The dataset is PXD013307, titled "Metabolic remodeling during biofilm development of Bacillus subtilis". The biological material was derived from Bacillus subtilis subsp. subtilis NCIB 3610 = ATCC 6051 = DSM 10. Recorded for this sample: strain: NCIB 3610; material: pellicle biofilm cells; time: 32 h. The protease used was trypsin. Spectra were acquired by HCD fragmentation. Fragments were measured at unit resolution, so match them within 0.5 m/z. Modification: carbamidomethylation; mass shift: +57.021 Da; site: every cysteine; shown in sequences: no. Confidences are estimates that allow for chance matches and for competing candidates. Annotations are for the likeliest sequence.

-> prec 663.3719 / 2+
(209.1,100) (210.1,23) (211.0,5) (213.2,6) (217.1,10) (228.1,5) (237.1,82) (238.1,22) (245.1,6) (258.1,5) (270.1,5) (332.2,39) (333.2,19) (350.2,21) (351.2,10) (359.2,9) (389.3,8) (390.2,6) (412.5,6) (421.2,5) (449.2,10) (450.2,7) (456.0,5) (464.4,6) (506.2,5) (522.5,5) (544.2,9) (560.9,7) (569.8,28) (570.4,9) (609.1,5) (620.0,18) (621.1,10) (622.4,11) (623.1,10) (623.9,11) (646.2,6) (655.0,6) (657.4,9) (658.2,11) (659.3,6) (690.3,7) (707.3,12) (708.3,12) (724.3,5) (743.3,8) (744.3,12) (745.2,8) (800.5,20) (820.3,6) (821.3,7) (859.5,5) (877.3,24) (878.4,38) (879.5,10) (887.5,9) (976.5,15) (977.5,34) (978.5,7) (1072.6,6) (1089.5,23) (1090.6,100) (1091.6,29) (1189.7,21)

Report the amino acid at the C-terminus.
R, arginine.

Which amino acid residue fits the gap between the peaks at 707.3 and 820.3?
A residue mass of 113.1, that of leucine or isoleucine (L/I), matches the observed gap of 113.0.

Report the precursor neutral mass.
1324.729 Da, i.e. (m/z − 1.00728) × 2.

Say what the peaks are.
707.3,y6
820.3,y7
877.3,y8
976.5,y9
1089.5,y10
237.1,b2
350.2,b3
449.2,b4
245.1,y2-NH3
359.2,y3-NH3
690.3,y6-NH3
859.5,y8-H2O
1072.6,y10-NH3
332.2,b3-H2O
209.1,a2
421.2,a4

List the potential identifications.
{"HVLVGISPFNSR": "almost certain"}

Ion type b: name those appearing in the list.
b2, b3 and b4.

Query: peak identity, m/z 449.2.
That peak, m/z 449.2, is b4: the first 4 residues (HVLV), charge 1+.